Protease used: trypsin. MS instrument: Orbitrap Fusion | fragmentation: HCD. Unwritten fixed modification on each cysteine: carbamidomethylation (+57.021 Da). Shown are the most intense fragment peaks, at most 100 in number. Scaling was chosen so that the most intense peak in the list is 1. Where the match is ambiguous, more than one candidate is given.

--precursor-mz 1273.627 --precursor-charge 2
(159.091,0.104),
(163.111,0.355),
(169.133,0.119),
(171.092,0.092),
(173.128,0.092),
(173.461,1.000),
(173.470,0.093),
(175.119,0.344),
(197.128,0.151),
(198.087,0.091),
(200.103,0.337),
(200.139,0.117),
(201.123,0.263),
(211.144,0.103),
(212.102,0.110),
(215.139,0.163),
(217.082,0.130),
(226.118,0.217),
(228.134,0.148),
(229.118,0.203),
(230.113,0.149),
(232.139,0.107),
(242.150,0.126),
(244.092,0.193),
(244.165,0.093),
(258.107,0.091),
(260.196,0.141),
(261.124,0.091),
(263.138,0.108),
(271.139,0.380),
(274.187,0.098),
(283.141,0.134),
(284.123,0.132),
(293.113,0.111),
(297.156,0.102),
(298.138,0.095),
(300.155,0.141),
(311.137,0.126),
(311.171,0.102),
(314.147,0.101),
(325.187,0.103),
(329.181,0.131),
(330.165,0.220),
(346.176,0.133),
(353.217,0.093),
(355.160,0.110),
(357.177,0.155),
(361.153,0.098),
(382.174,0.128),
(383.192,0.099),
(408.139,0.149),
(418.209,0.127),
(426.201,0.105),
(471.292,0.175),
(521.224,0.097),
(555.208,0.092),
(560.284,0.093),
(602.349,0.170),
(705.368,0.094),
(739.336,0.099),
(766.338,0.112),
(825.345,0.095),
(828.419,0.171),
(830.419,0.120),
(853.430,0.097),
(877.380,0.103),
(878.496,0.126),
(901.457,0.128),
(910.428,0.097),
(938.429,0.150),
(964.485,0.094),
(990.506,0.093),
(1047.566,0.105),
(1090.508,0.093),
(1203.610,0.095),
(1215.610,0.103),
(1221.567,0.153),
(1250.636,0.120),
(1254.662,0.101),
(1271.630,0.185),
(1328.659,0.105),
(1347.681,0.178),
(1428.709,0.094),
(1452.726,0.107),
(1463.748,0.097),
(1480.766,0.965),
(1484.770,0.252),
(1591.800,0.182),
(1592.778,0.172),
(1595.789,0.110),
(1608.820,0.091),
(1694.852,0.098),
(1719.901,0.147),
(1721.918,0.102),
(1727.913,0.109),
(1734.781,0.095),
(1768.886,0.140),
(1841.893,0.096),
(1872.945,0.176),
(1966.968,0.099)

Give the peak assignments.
[(200.103, "b_2"), (260.196, "y_2"), (271.139, "b_3"), (355.160, "int(QPE)"), (357.177, "int(DLQ)"), (382.174, "int(AFY)"), (408.139, "int(YED)"), (418.209, "b_4"), (521.224, "int(YEDL)"), (555.208, "int(FYED)"), (602.349, "y_5"), (766.338, "int(PEFTQY)"), (825.345, "b_7"), (878.496, "y_7"), (910.428, "a_8"), (938.429, "b_8"), (1254.662, "y_10"), (1463.748, "y_12-NH3"), (1480.766, "y_12"), (1591.800, "y_13-NH3"), (1608.820, "y_13"), (1721.918, "y_14")]

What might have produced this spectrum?
AQAFYEDLQPEFTQYIDQVIK, confident, 99%

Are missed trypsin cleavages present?
No missed sites.